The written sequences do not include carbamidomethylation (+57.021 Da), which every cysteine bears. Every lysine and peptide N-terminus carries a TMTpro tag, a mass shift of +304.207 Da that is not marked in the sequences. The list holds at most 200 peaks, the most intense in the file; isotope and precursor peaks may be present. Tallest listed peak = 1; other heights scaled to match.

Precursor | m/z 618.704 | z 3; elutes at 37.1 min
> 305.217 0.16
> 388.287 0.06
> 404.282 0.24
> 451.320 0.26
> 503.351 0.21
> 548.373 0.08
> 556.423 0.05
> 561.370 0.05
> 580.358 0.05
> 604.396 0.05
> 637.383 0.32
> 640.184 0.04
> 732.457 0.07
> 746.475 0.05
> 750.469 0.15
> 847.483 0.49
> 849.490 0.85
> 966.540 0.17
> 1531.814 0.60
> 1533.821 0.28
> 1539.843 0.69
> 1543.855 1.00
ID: VVTQRSEIGEK (confidence 99%)
Mods: only the fixed ones | Theoretical neutral mass: 1853.0868 Da | Source protein: Centrosomal protein of 170 kDa (CEP170, Q5SW79) | Neutral mass: 1853.090 Da
Annotation:
  451.320 y_1
  580.358 y_2
  637.383 y_3
  750.469 y_4
  966.540 y_6
  404.282 b_1
  503.351 b_2
  604.396 b_3
  732.457 b_4

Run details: Sample from Homo sapiens. The study asks how cancer-associated fibroblasts make EML4-ALK-driven non-small cell lung cancer cells resistant to ALK kinase inhibitors. Cell-type-specific labelling with amino acid precursors (CTAP) was combined with TMTpro 16-plex expression proteomics to compare cancer cells in monoculture and in coculture with fibroblasts, treated with vehicle (DMSO) or an ALK inhibitor, with 4 replicates each. All runs here are high-pH fractions of one multiplexed pool. Experimental condition: run type: fraction series; extract: whole proteome (no phospho-enrichment); tmt channels: vehicle (DMSO) or ALK inhibitor (AL1), monoculture or coculture with fibroblasts, 4 replicates each; fraction: 15. The protein sample was treated with trypsin for digestion. MS used: Q Exactive.